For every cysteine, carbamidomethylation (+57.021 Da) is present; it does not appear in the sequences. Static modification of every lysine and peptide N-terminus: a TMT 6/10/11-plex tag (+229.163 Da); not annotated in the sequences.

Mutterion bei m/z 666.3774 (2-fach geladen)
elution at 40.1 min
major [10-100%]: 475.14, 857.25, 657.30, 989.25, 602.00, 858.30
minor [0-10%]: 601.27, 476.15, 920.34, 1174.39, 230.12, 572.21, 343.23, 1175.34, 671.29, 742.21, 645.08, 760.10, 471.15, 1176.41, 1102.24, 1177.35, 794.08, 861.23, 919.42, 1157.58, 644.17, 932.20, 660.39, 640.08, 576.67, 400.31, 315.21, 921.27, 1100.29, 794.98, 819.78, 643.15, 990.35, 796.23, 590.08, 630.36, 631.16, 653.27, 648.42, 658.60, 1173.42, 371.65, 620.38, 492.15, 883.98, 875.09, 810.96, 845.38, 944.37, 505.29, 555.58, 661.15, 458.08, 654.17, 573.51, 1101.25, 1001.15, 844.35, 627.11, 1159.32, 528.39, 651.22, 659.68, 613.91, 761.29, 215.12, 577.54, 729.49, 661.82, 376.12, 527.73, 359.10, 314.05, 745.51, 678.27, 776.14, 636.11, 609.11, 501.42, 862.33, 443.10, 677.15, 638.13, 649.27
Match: LGATVADSGVGR (almost certain, 99%)
Modifications: only the fixed ones; Calculated monoisotopic mass: 1330.7408 Da; Mass error: -0.4 ppm; Bond coverage: 9 of 11; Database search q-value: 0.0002; Source protein: Serine/threonine-protein kinase WNK1 (Wnk1, P83741); Position in protein: 37-48; Organism: Mus musculus; Precursor neutral mass: 1330.740 Da; Order taken from the database: S8-V10
Labelled peaks:
315.21  a1
343.23  b1
471.15  b3
475.14  y5
476.15  y5 M+1
590.08  y6
644.17  y7-NH3
653.27  b5-H2O
657.30  prec-H2O 2+
671.29  b5
760.10  y8
761.29  y8 M+1
857.25  b7
858.30  b7 M+1
861.23  y9
862.33  y9 M+1
932.20  y10
989.25  y11
990.35  y11 M+1
1100.29  b10
1101.25  b10 M+1
1157.58  b11

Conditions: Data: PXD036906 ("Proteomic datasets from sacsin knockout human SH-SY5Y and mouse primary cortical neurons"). Source species: Mus musculus. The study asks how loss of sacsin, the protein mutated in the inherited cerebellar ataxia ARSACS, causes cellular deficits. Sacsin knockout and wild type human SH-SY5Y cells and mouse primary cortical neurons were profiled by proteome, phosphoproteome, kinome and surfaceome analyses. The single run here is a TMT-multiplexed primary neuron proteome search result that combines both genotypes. Proteins were cut into peptides with trypsin. Fragmented using CID. Fragment m/z values are accurate only to about 0.5.